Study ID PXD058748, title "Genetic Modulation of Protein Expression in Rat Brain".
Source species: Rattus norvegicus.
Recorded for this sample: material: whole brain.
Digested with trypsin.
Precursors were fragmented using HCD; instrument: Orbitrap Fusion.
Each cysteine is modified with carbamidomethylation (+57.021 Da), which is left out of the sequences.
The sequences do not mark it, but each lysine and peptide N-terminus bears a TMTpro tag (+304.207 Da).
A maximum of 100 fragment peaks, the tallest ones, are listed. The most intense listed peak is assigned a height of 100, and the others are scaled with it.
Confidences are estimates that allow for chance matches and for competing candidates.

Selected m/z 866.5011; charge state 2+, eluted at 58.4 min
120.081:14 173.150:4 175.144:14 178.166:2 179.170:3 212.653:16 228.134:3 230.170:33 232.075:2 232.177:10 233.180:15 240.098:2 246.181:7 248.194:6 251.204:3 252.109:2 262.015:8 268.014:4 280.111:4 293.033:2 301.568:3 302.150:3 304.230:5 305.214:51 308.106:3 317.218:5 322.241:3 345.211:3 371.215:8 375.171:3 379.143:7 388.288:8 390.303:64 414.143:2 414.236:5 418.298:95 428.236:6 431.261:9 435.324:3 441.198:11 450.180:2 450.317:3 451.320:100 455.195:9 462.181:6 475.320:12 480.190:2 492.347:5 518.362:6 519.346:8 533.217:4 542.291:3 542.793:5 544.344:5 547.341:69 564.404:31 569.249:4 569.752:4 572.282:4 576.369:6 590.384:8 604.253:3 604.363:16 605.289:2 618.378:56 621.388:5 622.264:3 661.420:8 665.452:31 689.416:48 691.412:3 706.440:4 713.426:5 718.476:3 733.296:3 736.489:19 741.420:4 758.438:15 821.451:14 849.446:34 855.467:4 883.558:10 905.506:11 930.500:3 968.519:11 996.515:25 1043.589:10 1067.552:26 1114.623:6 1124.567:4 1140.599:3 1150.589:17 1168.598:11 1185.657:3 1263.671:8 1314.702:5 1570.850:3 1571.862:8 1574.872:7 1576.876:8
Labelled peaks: 451.320 [y(1) +K], 564.404 [y(2) +I], 665.452 [y(3) +T], 736.489 [y(4) +A], 883.558 [y(5) +F], 1043.589 [y(6) +C], 1114.623 [y(7) +A], 1185.657 [y(8) +A], 1314.702 [y(9) +E], 418.298 [b(1) +I], 547.341 [b(2) +E], 618.378 [b(3) +A], 689.416 [b(4) +A], 849.446 [b(5) +C], 996.515 [b(6) +F], 1067.552 [b(7) +A], 1168.598 [b(8) +T], 718.476 [y(4)-H2O], 1150.589 [b(8)-H2O], 1263.671 [b(9)-H2O], 390.303 [a(1)], 519.346 [a(2)], 590.384 [a(3)], 661.420 [a(4)], 821.451 [a(5)], 968.519 [a(6)], 1140.599 [a(8)], 232.075 [int. AC], 280.111 [int. CF-CO], 308.106 [int. CF], 379.143 [int. ACF], 450.180 [int. AACF], 480.190 [int. CFAT], 120.081 [imm F], 305.214 [intact tag]
Candidate sequences:
1. IEAACFATIK, 99%
Share of listed intensity explained: 67%
Bonds covered: 9 of 9
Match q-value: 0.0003
Precursor neutral mass: 1730.988 Da